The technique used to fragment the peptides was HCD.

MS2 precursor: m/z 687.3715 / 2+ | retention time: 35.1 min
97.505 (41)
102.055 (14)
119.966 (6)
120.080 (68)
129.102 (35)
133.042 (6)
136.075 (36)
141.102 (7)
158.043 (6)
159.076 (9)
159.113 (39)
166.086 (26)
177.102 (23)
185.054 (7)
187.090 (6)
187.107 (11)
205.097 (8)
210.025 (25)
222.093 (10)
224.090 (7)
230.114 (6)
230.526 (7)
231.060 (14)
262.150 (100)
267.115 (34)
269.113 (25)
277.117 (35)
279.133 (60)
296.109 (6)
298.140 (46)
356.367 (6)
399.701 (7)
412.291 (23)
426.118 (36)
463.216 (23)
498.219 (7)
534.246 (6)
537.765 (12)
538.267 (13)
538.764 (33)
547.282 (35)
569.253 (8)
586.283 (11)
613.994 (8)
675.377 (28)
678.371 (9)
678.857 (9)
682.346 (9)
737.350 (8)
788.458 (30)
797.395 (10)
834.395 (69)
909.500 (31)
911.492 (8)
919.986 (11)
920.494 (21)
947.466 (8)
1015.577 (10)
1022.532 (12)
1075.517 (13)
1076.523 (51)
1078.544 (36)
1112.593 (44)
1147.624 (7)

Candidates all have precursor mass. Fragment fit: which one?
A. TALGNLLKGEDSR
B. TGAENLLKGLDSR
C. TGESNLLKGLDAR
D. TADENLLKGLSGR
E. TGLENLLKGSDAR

TGAENLLKGLDSR (B).

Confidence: 99%
Matched peaks:
102.055,imm E
159.076,b(2)
230.114,b(3)
262.150,y(2)
412.291,int. LLKG
547.282,y(5)
569.253,b(6)-NH3
586.283,b(6)
675.377,y(6)
678.371,precursor-H2O(2+)
678.857,precursor-NH3(2+)
682.346,b(7)-NH3
788.458,y(7)
1015.577,y(9)
1112.593,b(11)